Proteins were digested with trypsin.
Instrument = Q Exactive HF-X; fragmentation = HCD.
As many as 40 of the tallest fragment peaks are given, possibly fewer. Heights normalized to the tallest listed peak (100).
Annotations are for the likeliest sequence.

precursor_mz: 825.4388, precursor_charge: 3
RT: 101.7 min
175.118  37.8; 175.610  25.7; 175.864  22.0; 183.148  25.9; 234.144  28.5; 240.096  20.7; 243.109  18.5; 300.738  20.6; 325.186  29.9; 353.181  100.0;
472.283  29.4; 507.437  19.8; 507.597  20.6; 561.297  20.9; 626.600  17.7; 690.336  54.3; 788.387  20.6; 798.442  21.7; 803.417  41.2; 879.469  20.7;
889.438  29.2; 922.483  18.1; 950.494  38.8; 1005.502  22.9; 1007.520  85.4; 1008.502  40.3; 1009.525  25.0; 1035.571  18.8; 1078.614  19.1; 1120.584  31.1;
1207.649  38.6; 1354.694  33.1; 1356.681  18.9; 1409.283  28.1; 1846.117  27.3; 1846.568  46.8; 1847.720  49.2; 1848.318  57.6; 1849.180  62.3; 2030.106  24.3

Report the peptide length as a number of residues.
It has 21 residues.

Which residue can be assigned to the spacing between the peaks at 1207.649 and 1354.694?
Observed 147.045, residue mass 147.035, matched to methionine (M) with oxidation.

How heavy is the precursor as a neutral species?
Applying (m/z − 1.00728) × 3 yields 2473.295 Da.

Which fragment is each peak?
- 234.144: y2
- 240.096: b2
- 325.186: a3
- 353.181: b3
- 561.297: y5
- 690.336: y6
- 803.417: y7
- 889.438: y15-NH3 2+
- 950.494: y8
- 1005.502: b17-H2O 2+
- 1007.520: y9
- 1078.614: b9
- 1120.584: y10
- 1207.649: b10
- 1354.694: b11

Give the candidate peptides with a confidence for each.
(pyro)-QQLLTLRELEM(ox)IGFIENNVSK
Confidence: 99%

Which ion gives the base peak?
m/z 353.181 is due to b3, that is, the first 3 residues (QQL), charge 1+.

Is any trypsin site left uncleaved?
No cut occurred after R7, so the count is 1.